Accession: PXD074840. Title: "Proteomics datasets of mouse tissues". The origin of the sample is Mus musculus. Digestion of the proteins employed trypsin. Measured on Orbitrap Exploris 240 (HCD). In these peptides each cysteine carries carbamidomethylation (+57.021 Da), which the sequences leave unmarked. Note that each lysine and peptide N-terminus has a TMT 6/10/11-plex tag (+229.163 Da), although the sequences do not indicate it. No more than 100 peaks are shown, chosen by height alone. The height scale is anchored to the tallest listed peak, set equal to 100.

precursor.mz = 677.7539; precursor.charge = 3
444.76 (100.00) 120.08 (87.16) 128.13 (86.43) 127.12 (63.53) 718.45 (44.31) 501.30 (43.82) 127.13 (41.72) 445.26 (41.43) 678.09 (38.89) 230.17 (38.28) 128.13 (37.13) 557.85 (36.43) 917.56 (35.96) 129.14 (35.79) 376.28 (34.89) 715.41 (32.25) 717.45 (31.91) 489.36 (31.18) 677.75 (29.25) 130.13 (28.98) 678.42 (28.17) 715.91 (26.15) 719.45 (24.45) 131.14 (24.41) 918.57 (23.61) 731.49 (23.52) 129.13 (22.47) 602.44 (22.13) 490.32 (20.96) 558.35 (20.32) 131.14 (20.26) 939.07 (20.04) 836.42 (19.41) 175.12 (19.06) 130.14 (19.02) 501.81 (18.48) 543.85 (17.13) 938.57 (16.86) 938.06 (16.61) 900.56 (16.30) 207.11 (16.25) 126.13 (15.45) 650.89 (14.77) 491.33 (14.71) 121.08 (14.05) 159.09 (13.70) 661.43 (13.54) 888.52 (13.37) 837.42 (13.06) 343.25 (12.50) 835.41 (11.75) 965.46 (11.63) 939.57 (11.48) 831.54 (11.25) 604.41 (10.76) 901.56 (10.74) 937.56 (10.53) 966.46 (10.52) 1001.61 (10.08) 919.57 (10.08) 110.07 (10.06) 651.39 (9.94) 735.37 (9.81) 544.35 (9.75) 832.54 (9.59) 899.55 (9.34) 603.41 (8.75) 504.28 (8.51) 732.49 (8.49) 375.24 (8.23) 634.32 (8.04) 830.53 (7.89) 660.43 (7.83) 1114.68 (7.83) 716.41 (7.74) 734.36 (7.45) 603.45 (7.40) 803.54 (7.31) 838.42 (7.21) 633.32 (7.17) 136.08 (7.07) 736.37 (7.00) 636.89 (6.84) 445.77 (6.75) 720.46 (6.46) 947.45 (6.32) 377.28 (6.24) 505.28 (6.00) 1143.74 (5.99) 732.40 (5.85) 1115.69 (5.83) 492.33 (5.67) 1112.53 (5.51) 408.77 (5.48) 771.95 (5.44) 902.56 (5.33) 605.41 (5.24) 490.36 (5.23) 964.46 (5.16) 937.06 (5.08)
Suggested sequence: GKEDLIWEILK
Estimated confidence: 0.99
Other candidates: none found
Mods: only the fixed ones
Formula: C87[13C]12H162N17[15N]3O24
Calculated mass: 2030.2384 Da
Error: +0.7 ppm
Specificity: one end was not made by the enzyme
Marked peaks: tag reporter at 126.13, tag reporter at 127.12, tag reporter at 127.13, tag reporter at 128.13, tag reporter at 128.13, tag reporter at 129.13, tag reporter at 129.14, tag reporter at 130.13, tag reporter at 130.14, tag reporter at 131.14, tag reporter at 131.14, imm. W at 159.09, whole tag at 230.17, y1 at 376.28, y1 13C at 377.28, b4^2 at 444.76, b4^2 13C at 445.26, b4^2 13C2 at 445.77, y2 at 489.36, y2 13C at 490.36, b5^2 at 501.30, b5^2 13C at 501.81, b6^2 at 557.85, b6^2 13C at 558.35, y3 at 602.44, y3 13C at 603.45, b7^2 at 650.89, b7^2 13C at 651.39, parent^3 at 677.75, parent^3 13C at 678.09, parent^3 13C2 at 678.42, b8^2 at 715.41, b8^2 13C at 715.91, b8^2 13C2 at 716.41, y4 at 731.49, y4 13C at 732.49, b9^2 at 771.95, b4 at 888.52, y5-H2O at 899.55, y5 at 917.56, y5 13C at 918.57, y5 13C2 at 919.57, b5 at 1001.61, b6 at 1114.68, b6 13C at 1115.69, y7 at 1143.74